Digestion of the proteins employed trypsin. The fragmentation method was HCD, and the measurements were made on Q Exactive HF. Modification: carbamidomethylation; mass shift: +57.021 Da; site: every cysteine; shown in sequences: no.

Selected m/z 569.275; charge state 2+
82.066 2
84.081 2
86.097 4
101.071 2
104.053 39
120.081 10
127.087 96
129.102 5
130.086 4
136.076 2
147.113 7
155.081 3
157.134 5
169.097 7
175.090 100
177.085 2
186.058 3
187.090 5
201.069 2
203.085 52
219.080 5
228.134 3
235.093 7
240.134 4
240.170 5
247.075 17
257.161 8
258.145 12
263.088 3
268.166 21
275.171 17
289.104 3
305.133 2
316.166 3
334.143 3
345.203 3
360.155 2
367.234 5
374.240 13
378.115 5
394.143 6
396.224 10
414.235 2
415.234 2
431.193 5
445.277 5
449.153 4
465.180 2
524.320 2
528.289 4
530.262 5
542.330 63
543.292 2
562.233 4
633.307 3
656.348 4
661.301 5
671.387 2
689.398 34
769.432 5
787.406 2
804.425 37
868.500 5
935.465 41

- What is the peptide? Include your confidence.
  AMMDFPAVQK
Probability: 99%

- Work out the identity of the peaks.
  175.090 [a2]; 542.330 [y5]; 203.085 [b2]; 935.465 [y8]; 104.053 [imm. M]; 804.425 [y7]; 689.398 [y6]; 268.166 [int(PAV)]; 247.075 [int(MD)]; 275.171 [y2]; 374.240 [y3]; 258.145 [y2-NH3]; 396.224 [int(PAVQ)]; 120.081 [imm. F]; 257.161 [y2-H2O]; 169.097 [int(PA)]; 235.093 [int(MM-CO)]; 147.113 [y1]; 394.143 [int(MDF)]; 378.115 [int(MMD)]; 445.277 [y4]; 431.193 [int(DFPA)]; 129.102 [y1-H2O]; 219.080 [int(MD-CO)]; 130.086 [y1-NH3]; 449.153 [b4]; 228.134 [int(VQ)]; 345.203 [y6++]; 316.166 [int(FPA)]; 263.088 [int(MM)]; 84.081 [imm. K-NH3]; 415.234 [int(FPAV)]; 787.406 [y7-NH3]; 101.071 [imm. Q]; 360.155 [int(DFP)]

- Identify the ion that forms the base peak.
  m/z 175.090 is assigned as a2, that is, the first 2 residues (AM), charge 1+, minus CO.

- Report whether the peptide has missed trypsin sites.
  Count: 0.

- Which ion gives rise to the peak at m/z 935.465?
  m/z 935.465: y8, the last 8 residues (MDFPAVQK), charge 1+.